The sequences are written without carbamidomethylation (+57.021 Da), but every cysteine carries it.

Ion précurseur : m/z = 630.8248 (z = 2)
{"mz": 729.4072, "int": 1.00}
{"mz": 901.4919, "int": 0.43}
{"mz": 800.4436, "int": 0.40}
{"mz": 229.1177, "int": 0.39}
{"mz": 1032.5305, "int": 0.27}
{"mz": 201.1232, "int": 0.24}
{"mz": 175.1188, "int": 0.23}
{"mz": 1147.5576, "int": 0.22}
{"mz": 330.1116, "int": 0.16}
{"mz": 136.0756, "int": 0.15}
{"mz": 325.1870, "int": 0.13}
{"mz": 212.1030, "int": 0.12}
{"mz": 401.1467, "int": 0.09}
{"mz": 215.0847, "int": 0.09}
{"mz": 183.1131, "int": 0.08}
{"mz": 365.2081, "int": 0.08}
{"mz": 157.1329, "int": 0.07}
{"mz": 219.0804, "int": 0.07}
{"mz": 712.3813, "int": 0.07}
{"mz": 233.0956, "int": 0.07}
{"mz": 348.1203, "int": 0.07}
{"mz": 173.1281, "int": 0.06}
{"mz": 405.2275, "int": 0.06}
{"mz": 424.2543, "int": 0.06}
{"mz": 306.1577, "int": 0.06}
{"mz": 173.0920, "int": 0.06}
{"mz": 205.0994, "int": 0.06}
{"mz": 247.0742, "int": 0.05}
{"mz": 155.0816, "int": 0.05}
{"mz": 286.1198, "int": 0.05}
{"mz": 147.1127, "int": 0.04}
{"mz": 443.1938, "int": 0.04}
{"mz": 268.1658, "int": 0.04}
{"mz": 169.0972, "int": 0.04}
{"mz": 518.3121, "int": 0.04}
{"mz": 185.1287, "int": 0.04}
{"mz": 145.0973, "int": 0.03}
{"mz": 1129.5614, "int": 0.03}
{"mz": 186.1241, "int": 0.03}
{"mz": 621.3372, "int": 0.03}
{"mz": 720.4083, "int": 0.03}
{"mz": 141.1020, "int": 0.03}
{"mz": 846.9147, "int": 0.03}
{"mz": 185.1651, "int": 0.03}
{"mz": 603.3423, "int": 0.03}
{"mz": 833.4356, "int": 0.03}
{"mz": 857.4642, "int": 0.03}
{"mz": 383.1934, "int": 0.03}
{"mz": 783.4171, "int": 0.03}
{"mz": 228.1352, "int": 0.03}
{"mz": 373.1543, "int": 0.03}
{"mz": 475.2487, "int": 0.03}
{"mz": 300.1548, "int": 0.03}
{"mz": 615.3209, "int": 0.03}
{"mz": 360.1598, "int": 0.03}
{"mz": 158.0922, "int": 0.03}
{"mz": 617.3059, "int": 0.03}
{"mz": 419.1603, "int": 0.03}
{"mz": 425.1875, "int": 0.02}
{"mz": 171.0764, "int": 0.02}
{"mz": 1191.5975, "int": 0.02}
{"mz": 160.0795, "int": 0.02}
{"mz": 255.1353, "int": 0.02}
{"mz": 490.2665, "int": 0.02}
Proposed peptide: IDMTAPNIVMR
Match probability: 0.99
Next best: n/a
Molecular formula: C53H93N15O16S2
Calculated mass: 1259.6366 Da
Precursor mass error: -1.2 ppm
Backbone bonds with an ion: 9 of 10
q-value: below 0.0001
Protein: Glutamine--tRNA ligase (glnS, Q1LQ72)
Fragment ions:
- int. AP-CO, 141.1020
- int. TA-CO, 145.0973
- int. TA-H2O, 155.0816
- y1-NH3, 158.0922
- int. AP, 169.0972
- int. TA, 173.0920
- y1, 175.1188
- a2, 201.1232
- int. MT-CO, 205.0994
- int. PN, 212.1030
- int. MT-H2O, 215.0847
- int. DM-CO, 219.0804
- int. NI, 228.1352
- b2, 229.1177
- int. MT, 233.0956
- int. DM, 247.0742
- y2, 306.1577
- int. PNI, 325.1870
- int. DMT-H2O, 330.1116
- int. DMT, 348.1203
- b3, 360.1598
- y6++, 365.2081
- y3, 405.2275
- int. DMTA, 419.1603
- int. PNIV, 424.2543
- b4-H2O, 443.1938
- y4, 518.3121
- y6-NH3, 712.3813
- y6, 729.4072
- y7-NH3, 783.4171
- y7, 800.4436
- y8, 901.4919
- y9, 1032.5305
- y10, 1147.5576

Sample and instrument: Species sampled: Cupriavidus metallidurans CH34. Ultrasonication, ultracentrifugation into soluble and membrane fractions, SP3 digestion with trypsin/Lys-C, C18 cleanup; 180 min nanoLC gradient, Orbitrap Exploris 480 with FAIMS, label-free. Recorded for this sample: medium: Tris-buffered mineral salt medium with sodium gluconate. The protease used was trypsin. MS/MS on Orbitrap Exploris 480, fragmentation by HCD.